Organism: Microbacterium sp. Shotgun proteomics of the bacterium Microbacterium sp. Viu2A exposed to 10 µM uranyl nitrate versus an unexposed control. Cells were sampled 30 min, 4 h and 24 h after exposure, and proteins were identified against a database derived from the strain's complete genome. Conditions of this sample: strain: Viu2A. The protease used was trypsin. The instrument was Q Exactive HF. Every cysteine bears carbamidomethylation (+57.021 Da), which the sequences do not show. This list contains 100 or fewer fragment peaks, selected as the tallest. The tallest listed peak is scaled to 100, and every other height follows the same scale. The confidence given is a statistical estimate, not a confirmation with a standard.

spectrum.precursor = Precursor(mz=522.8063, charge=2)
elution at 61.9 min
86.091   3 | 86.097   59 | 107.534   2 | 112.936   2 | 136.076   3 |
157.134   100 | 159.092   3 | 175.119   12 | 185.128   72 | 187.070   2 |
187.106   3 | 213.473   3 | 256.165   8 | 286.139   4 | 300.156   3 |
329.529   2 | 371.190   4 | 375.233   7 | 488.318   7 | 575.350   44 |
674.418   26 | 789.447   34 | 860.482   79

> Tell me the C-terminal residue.
Arginine, R.

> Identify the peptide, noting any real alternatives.
ALADVSITVR, 0.99

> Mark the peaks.
| m/z | ion |
|---|---|
| 86.097 | imm(L/I) |
| 157.134 | a2 |
| 175.119 | y1 |
| 185.128 | b2 |
| 187.070 | internal AD |
| 187.106 | internal VS |
| 256.165 | b3 |
| 286.139 | internal ADV |
| 300.156 | internal LAD |
| 371.190 | b4 |
| 375.233 | y3 |
| 488.318 | y4 |
| 575.350 | y5 |
| 674.418 | y6 |
| 789.447 | y7 |
| 860.482 | y8 |

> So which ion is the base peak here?
At m/z 157.134: a2, corresponding to the first 2 residues (AL), charge 1+, minus CO.

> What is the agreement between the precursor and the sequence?
The m/z should be 522.8060 in theory, so the error is +0.5 ppm.

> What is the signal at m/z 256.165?
The ion b3 gives the peak at m/z 256.165; it corresponds to the first 3 residues (ALA), charge 1+.

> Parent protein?
Xylose ABC transporter ATP-binding protein (MLI01_25320, A0A4Y4BC41, Microbacterium maritypicum), residues 29 to 38 (shared; other genes: 2).